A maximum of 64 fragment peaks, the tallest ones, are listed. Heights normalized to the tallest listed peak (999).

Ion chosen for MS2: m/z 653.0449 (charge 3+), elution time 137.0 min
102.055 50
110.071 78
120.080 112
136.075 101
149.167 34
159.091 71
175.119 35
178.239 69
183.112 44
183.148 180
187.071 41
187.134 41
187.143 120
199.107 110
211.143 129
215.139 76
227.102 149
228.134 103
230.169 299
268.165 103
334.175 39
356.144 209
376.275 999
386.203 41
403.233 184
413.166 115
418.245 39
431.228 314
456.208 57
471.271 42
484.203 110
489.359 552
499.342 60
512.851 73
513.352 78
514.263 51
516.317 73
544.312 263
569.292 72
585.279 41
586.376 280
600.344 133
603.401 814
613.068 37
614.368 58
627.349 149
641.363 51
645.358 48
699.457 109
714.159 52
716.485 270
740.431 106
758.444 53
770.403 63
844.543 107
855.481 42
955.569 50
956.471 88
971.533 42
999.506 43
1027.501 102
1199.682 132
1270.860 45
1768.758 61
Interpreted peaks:
  376.275 y_1
  489.359 y_2
  603.401 y_3
  716.485 y_4
  844.543 y_6
  1199.682 y_9
  600.344 y_9^2
  215.139 b_2
  645.358 b_6
  758.444 b_7
  586.376 y_3-NH3
  699.457 y_4-NH3
  955.569 y_7-H2O
  627.349 b_6-H2O
  740.431 b_7-H2O
  187.143 a_2
  183.148 PI-CO internal
  187.071 EG internal
  199.107 TP internal
  211.143 PI internal
  227.102 PE internal
  228.134 LN internal
  268.165 PIG internal
  334.175 IGY internal
  356.144 PEE internal
  413.166 PEEG internal
  431.228 PIGY internal
  484.203 PEEGA internal
  544.312 PIGYI internal
  641.363 PIGYIP internal
  102.055 immonium E
  136.075 immonium Y
  230.169 tag ion
Top hit: LTPIGYIPEEGALNLK[TMT6plex] [very strong]
PTMs: a TMT 6/10/11-plex tag on K16; Monoisotopic mass: 1956.1135 Da; Mass error: -0.3 ppm; Bonds covered: 8 of 15; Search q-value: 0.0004; Protein match: Phosphoenolpyruvate carboxykinase, cytosolic [GTP] (PCK1, A0ABI7WKA3); Neutral mass: 1956.113 Da

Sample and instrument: The sample was sourced from Felis catus. The sample: material: kidney cortex. Proteins were subjected to digestion with trypsin. Instrument used: Orbitrap Fusion Lumos.